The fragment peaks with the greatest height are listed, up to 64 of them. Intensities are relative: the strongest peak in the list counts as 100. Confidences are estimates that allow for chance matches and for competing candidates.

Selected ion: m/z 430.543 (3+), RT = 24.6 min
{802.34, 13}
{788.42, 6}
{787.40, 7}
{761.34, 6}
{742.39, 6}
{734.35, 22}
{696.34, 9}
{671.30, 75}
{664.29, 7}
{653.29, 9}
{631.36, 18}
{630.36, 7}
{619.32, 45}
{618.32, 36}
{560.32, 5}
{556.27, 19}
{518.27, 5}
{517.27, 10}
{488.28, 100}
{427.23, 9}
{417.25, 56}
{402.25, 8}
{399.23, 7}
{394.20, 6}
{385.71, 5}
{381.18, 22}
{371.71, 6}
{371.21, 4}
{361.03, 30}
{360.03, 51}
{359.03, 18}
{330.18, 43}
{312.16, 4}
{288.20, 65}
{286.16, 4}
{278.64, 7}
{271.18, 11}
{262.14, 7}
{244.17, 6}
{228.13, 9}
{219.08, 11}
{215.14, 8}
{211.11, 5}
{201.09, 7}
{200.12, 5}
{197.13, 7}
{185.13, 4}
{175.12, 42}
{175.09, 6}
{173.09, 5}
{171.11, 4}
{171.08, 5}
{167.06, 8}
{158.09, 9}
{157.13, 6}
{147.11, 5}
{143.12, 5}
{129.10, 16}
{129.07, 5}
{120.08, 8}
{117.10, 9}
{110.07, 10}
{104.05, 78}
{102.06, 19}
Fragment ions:
- 102.06: immonium E
- 104.05: immonium M
- 158.09: y1-17
- 173.09: int(AE-28)
- 175.12: y1
- 200.12: y3-18^2+
- 201.09: int(AE)
- 271.18: y2-17
- 278.64: b6^2+
- 288.20: y2
- 312.16: b4-18
- 330.18: b4
- 399.23: y3-18
- 417.25: y3
- 427.23: b5
- 488.28: y4
- 556.27: b6
- 619.32: y5
- 653.29: b7-18
- 671.30: b7
- 734.35: y6
- 802.34: b8
Candidates, best first:
- KGSGPEDMAEIR (confidence 0.99)
PTMs: none
Formula: C52H88N16O20S
Matched intensity: 61%
Backbone bonds with an ion: 8 of 11
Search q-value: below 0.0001
Organism: Paracoccus denitrificans
Neutral mass: 1288.607 Da

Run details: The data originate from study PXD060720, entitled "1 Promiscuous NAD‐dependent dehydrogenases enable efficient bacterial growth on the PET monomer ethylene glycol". Biological source: Paracoccus denitrificans SD1. The sample: material: cells. Protein digestion was performed with trypsin. Tandem mass spectra were obtained on Orbitrap Exploris 480 by means of HCD fragmentation.